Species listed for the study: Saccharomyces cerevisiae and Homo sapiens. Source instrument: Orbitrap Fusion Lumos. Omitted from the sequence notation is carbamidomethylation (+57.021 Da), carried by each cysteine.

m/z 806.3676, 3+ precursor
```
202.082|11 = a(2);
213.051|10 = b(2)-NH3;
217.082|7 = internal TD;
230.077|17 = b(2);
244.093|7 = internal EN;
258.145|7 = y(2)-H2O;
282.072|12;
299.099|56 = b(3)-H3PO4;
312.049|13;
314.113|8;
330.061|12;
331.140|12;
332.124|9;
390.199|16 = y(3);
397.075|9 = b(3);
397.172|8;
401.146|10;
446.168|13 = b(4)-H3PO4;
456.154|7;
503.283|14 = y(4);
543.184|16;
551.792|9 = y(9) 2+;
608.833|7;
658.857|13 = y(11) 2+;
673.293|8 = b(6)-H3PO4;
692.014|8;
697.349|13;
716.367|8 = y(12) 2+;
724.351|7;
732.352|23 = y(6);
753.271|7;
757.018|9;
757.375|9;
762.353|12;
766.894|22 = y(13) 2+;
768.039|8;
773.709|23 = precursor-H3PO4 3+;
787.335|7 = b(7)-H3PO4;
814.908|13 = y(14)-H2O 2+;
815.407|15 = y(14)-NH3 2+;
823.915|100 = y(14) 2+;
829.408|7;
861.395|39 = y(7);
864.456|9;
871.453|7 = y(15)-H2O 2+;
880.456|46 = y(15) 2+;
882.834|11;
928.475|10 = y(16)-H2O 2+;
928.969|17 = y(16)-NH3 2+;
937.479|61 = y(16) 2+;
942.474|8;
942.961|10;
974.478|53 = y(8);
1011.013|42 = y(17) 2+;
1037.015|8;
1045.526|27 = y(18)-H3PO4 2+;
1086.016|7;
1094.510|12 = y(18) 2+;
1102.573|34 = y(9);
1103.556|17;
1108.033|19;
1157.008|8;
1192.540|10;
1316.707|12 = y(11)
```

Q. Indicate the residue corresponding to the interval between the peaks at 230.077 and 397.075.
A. The distance between the peaks is 166.998, which fits the residue mass of serine (S) with phosphorylation, 166.998.

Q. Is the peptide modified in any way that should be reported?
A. Yes. Modification entry: phosphorylation on S3.

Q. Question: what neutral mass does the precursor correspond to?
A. It is 2416.081 Da, since (m/z − 1.00728) × 3 gives that value.

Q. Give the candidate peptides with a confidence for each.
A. NDS(ph)FNINTDTLKLENDINEK (prob. 0.99)